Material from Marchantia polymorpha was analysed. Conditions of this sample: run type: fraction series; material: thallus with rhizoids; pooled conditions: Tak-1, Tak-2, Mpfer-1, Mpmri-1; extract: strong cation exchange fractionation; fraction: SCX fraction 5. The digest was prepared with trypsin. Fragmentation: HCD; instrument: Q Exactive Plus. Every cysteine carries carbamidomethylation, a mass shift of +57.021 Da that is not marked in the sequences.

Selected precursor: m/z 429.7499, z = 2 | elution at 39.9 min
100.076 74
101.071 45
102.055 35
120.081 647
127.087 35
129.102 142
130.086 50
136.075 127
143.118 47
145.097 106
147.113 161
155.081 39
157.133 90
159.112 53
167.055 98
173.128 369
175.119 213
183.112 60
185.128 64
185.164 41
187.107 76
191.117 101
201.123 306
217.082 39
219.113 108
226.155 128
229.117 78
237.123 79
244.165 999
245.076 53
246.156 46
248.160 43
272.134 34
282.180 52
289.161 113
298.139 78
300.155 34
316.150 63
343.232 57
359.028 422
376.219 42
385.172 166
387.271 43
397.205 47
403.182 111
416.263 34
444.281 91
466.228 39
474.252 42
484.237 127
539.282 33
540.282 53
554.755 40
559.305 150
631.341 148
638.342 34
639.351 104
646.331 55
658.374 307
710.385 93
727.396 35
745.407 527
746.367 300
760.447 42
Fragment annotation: 147.113 [y1+ +K] | 244.165 [y2+ +P] | 343.232 [y3+ +V] | 444.281 [y4+ +T] | 559.305 [y5+ +D] | 658.374 [y6+ +V] | 745.407 [y7+ +S] | 201.123 [b2+ +IS] | 129.102 [y1-H2O+] | 130.086 [y1-NH3+] | 226.155 [y2-H2O+] | 727.396 [y7-H2O+] | 183.112 [b2-H2O+] | 282.180 [b3-H2O+] | 397.205 [b4-H2O+] | 173.128 [a2+] | 298.139 [int VDT-H2O] | 316.150 [int VDT] | 403.182 [int SVDT]
Proposed sequence: ISVDTVPK - 99%
PTMs: none
Chemical formula: C38H67N9O13
Error: -0.7 ppm
Cleavages seen: 7 of 7
Protein match: Methyltransferase (AXG93_3791s1070, A0A176WNM5)
Precursor neutral mass: 857.485 Da
Residues the ladder does not order: none